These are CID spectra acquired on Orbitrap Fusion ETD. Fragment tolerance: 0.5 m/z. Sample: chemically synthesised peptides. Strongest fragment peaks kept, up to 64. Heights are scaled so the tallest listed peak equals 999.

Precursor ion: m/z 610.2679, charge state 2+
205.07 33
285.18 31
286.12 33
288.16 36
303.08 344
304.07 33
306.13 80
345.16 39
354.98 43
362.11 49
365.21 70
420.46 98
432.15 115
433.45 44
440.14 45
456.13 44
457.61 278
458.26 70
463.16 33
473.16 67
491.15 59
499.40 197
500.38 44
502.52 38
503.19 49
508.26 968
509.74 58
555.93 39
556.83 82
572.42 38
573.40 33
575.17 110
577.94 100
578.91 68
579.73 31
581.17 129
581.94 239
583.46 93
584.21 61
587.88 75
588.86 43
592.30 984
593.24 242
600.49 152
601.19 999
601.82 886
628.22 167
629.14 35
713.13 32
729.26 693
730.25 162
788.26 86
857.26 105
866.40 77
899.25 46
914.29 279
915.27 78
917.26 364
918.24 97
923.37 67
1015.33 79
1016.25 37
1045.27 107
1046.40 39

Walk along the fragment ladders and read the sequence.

Precursor: m/z 610.2679; charge: 2+; neutral mass: 1218.521 Da.

We read the y series from the C-terminus, starting from water plus a proton (19.018):
y2 303.08: +284.06 = a gap, perhaps F + H, or H + M(+15.99), or K/Q + R
y3 432.15: +129.07 = E
y4 592.30: +160.15 = C(+57.02)
y5 729.26: +136.96 = H
y6 857.26: +128.00 = K/Q
y7 914.29: +57.03 = G
y8 1015.33: +101.04 = T
Last y ion to whole peptide (MH+): 204.20 = a gap, perhaps F + G, or G + M(+15.99)

b series from the N-terminal end, starting value H+ (1.007):
b2 205.07: +204.06 = a gap, perhaps F + G, or G + M(+15.99)
b3 306.13: +101.06 = T
b5 491.15: +185.02 = a gap, perhaps A + N, or G + K/Q
b6 628.22: +137.07 = H
b7 788.26: +160.04 = C(+57.02)
b8 917.26: +129.00 = E
b9 1045.27: +128.01 = K/Q
Subtract the last b ion from the whole peptide (MH+, less water): 156.25 = R

Putting the steps together: {204.06}TG(K/Q)HC[Carbamidomethyl]E(K/Q)R. This is not a full sequence.

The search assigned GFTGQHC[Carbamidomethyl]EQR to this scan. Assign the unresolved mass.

204.06 Da is GF, whose residues add up to 204.090.
Peptide mass: 1218.520 Da (calculated).

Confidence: 99%
Annotation: {"205.07": "b2", "285.18": "y2-H2O", "286.12": "y2-NH3", "288.16": "b3-H2O", "303.08": "y2", "306.13": "b3", "345.16": "b4-H2O", "365.21": "y5^2", "432.15": "y3", "457.61": "y7^2", "463.16": "a5", "473.16": "b5-H2O", "491.15": "b5", "508.26": "y8^2", "575.17": "y4-NH3", "581.94": "y9^2", "592.30": "y4", "593.24": "y4+i", "601.19": "p-H2O^2", "628.22": "b6", "629.14": "b6+i", "729.26": "y5", "730.25": "y5+i", "788.26": "b7", "857.26": "y6", "899.25": "b8-H2O", "914.29": "y7", "915.27": "y7+i", "917.26": "b8", "918.24": "b8+i", "1015.33": "y8", "1016.25": "y8+i", "1045.27": "b9", "1046.40": "b9+i"}